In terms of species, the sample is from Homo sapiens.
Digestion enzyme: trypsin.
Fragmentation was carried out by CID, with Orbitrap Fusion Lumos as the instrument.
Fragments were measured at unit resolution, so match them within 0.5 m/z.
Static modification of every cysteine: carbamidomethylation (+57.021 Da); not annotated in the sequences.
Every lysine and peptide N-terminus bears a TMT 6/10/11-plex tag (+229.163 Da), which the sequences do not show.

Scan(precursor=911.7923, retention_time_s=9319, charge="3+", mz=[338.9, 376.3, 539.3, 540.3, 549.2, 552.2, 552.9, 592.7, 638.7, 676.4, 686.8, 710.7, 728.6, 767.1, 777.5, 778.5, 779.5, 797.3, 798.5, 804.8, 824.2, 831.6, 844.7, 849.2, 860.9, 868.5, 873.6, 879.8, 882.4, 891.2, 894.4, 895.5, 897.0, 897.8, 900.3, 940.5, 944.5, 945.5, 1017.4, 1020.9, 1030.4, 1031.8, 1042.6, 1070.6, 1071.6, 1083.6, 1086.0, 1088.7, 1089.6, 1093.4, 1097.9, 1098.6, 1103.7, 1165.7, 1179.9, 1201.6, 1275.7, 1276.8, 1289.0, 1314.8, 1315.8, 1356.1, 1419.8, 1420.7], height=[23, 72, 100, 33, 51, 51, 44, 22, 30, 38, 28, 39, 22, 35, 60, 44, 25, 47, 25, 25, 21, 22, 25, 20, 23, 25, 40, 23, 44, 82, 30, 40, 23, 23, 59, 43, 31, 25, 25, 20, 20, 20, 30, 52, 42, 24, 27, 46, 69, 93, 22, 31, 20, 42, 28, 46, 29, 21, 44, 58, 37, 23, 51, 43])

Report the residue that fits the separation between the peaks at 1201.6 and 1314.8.
The distance between the peaks is 113.2, which fits the residue mass of leucine or isoleucine (L/I), 113.1.

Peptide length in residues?
A total of 20 residues.

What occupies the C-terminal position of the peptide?
Lysine, written K.

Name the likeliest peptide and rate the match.
  GFDTFFGSLLGSGDYYTHYK, very strong

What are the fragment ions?
338.9 y3++; 376.3 y1; 539.3 y2; 540.3 y2 13C; 549.2 b3; 676.4 y3; 686.8 b11++; 710.7 y10++; 767.1 y11++; 777.5 y4; 797.3 b5; 798.5 b5 13C; 895.5 y14++; 940.5 y5; 944.5 b6; 1042.6 y16++; 1088.7 b8; 1093.4 y17++; 1097.9 b18++; 1103.7 y6; 1179.9 b19++; 1201.6 b9; 1275.7 y8; 1276.8 y8 13C; 1314.8 b10; 1315.8 b10 13C; 1419.8 y10; 1420.7 y10 13C